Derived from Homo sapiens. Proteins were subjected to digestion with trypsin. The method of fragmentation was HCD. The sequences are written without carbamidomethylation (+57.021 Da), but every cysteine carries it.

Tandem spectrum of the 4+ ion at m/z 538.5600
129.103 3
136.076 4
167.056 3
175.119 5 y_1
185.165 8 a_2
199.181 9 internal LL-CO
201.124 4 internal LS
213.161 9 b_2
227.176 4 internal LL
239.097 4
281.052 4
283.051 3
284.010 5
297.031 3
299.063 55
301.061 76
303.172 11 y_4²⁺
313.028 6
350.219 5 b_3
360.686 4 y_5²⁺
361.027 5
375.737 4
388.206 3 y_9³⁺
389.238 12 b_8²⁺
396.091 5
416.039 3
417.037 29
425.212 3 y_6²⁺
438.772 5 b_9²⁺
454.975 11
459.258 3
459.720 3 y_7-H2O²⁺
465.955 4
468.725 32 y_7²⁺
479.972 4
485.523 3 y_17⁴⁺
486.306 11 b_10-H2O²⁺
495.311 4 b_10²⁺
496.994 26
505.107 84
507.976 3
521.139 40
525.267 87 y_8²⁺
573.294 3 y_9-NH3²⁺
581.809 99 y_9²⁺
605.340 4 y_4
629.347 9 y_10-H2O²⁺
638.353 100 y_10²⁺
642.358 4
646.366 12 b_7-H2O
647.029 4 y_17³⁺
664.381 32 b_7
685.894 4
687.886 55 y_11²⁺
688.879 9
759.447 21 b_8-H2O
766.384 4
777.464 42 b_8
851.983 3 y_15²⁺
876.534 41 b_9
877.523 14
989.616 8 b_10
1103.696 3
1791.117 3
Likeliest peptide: VLHVGGTIVLLLSEDHHRR (99%)
PTMs: none
Precursor mass error: +1.7 ppm
Backbone bonds with an ion: 13 of 18
Protein: U6 snRNA (guanine-N(2))-methyltransferase THUMPD2 (THUMPD2, Q9BTF0)
Location: 397-415
Protein's organism: Homo sapiens
Observed mass: 2150.211 Da